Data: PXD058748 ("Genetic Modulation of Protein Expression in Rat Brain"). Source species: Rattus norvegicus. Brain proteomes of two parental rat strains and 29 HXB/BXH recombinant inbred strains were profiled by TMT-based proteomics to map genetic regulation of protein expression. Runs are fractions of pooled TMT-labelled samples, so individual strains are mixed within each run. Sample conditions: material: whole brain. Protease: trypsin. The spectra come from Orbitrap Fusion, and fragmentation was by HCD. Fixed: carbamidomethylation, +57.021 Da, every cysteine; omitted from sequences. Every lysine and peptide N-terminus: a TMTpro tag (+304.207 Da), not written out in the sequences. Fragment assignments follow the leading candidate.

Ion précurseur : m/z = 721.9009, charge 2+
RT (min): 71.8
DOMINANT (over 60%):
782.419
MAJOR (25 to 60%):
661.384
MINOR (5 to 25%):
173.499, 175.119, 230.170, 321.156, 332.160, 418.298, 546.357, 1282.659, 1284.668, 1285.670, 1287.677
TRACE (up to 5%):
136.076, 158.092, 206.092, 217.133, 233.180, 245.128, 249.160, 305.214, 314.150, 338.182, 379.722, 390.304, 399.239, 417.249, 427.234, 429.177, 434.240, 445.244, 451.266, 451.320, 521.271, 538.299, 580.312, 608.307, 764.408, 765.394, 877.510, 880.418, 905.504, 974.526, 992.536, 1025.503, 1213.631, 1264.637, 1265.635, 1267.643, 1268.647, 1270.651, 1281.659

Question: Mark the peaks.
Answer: 136.076 = imm(Y); 158.092 = y1-NH3; 175.119 = y1; 217.133 = PF-CO internal; 245.128 = PF internal; 305.214 = tag ion; 314.150 = PFS-H2O internal; 321.156 = y2-NH3; 332.160 = PFS internal; 338.182 = y2; 390.304 = a1; 418.298 = b1; 434.240 = y3-NH3; 445.244 = PFSL internal; 451.266 = y3; 521.271 = y4-NH3; 538.299 = y4; 546.357 = b2; 608.307 = PFSLY internal; 661.384 = b3; 764.408 = y6-H2O; 765.394 = y6-NH3; 782.419 = y6; 877.510 = a5; 880.418 = y7-NH3; 905.504 = b5; 974.526 = b6-H2O; 992.536 = b6; 1025.503 = y8

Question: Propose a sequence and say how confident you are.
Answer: LQDPFSLYR
Match probability: 0.99
Runners-up: nothing close

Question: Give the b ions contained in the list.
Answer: b1, b2, b3, b5 and b6.

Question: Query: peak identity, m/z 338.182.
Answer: m/z 338.182: y2, the last 2 residues (YR), charge 1+.

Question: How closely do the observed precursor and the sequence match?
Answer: The expected m/z is 721.9018, making the error -1.2 ppm.